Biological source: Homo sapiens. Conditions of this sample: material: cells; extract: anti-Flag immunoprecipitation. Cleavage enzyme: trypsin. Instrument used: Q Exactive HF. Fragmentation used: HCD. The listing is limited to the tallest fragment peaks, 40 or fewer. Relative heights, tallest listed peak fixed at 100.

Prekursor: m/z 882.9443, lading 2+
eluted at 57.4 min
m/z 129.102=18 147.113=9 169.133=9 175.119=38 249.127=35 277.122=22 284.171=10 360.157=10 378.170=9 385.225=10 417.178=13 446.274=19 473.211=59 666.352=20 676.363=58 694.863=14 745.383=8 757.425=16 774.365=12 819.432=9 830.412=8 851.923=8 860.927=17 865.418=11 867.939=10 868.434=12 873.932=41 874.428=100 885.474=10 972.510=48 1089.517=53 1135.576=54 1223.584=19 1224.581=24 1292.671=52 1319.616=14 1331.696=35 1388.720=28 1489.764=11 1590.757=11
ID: RGSGDTSISIDTEASIR (0.90)
Elemental formula: C70H121N23O30
Cleavages seen: 4 of 16
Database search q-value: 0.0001
From protein: Leucine-rich repeat flightless-interacting protein 1 (LRRFIP1, Q32MZ4)
Protein positions: 118-134
Organism: Homo sapiens
Peak identities: 175.119: y1; 446.274: y4; 473.211: b5; 676.363: y6; 873.932: precursor-H2O^2+; 874.428: precursor-NH3^2+; 1089.517: b11; 1292.671: y12; 1319.616: b13; 1590.757: b16